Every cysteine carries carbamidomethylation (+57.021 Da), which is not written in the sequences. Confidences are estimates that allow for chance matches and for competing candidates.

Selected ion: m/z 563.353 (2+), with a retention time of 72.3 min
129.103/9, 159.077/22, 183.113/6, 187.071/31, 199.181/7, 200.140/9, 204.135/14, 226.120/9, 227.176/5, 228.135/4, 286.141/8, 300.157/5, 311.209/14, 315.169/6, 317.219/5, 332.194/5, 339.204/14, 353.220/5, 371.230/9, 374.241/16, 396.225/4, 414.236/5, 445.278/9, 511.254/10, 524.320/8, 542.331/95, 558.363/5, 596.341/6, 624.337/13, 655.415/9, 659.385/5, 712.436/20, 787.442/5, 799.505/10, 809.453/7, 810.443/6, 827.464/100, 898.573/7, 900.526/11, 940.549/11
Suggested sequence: QVVGAILLANK
Match probability: 90%
Modified residues: none
Formula: C51H92N14O14
Theoretical neutral mass: 1124.6917 Da
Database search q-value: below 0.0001
Residues the ladder does not order: Q1-V2, G4-I6, A9-K11
Fragment matches: 129.103 y1-H2O | 200.140 a2 | 228.135 b2 | 315.169 y3-NH3 | 332.194 y3 | 445.278 y4 | 558.363 y5 | 799.505 y8 | 898.573 y9

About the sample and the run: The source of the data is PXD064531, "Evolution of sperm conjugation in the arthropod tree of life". Sample conditions: organism: Cuerna striata; material: spermatostyles (pooled from several males); extract: SDS-PAGE gel slice, in-gel tryptic digest; fraction: gel slice 3. Peptides were produced with trypsin as the protease. Instrument used: Orbitrap Fusion Lumos.